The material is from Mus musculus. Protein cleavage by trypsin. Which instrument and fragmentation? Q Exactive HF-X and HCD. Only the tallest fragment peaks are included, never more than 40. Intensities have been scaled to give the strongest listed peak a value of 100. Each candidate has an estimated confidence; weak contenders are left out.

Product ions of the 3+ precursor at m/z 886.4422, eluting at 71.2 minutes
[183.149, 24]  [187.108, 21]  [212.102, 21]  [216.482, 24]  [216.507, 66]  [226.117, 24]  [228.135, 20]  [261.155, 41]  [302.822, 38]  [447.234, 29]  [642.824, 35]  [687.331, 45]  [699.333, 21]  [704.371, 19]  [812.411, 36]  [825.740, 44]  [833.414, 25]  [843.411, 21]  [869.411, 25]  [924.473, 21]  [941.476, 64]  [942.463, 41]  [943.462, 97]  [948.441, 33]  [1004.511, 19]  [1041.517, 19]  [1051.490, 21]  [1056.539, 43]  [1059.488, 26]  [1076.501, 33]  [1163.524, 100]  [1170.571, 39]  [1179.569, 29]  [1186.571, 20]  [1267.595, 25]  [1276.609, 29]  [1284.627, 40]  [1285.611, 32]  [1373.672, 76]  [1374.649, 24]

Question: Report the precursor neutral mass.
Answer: Taking the proton mass 1.00728 off the m/z and then multiplying by 3 gives 2656.305 Da.

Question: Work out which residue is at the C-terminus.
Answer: Lysine [K].

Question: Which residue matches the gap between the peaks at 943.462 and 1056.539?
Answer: Gap of 113.077 observed, consistent with residue mass 113.084 for leucine or isoleucine (L/I).

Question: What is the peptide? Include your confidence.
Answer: KAAGQQDLMINNPLSQDEGSLWNK
ID confidence: secure, 99%

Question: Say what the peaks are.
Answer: int(NP) (212.102), int(IN) (228.135), y2 (261.155), y3 (447.234), b12^2 (642.824), y12^2 (687.331), b7 (699.333), y6 (704.371), b8 (812.411), y7 (833.414), b9 (943.462), y8 (948.441), b10 (1056.539), y9-17 (1059.488), y9 (1076.501), y10 (1163.524), b11 (1170.571), b12-17 (1267.595), y11 (1276.609), b12 (1284.627), y12 (1373.672)